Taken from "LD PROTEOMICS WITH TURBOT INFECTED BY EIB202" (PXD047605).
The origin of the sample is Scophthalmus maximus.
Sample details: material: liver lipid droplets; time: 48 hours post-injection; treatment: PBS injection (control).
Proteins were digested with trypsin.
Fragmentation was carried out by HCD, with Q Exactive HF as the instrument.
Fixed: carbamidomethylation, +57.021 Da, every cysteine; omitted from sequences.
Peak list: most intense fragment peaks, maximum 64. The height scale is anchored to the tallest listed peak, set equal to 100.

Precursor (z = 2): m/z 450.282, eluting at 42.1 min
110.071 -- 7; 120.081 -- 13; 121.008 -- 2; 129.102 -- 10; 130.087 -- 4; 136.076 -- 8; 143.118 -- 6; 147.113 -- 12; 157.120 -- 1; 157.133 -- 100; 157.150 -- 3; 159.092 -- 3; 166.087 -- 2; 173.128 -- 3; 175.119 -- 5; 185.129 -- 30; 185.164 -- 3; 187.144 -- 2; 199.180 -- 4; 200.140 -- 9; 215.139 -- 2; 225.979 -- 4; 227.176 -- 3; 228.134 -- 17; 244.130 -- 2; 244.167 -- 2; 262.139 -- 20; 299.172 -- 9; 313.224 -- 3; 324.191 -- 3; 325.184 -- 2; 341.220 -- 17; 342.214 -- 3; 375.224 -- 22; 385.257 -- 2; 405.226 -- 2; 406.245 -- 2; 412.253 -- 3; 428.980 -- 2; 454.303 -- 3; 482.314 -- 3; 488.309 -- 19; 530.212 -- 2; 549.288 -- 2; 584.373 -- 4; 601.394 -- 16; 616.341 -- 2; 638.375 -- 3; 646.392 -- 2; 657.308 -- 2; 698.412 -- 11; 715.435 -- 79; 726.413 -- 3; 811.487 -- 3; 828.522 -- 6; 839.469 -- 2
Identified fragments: y1+ at 147.113, y2+ at 262.139, y3+ at 375.224, y4+ at 488.309, y5+ at 601.394, y6+ at 715.435, y7+ at 828.522, b2+ at 185.129, b3+ at 299.172, b4+ at 412.253, y1-H2O+ at 129.102, y1-NH3+ at 130.087, y2-H2O+ at 244.130, y6-NH3+ at 698.412, y7-NH3+ at 811.487, y7-NH3++ at 406.245, a2+ at 157.133, int LL-CO at 199.180, int LN-CO at 200.140, int LL at 227.176, int LN at 228.134, int LNL at 341.220, int LNLL at 454.303
Proposed peptide: ALNLLLDK (99%)
Mods: none
Calculated monoisotopic mass: 898.5488 Da
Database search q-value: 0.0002
Order not shown by the fragments: none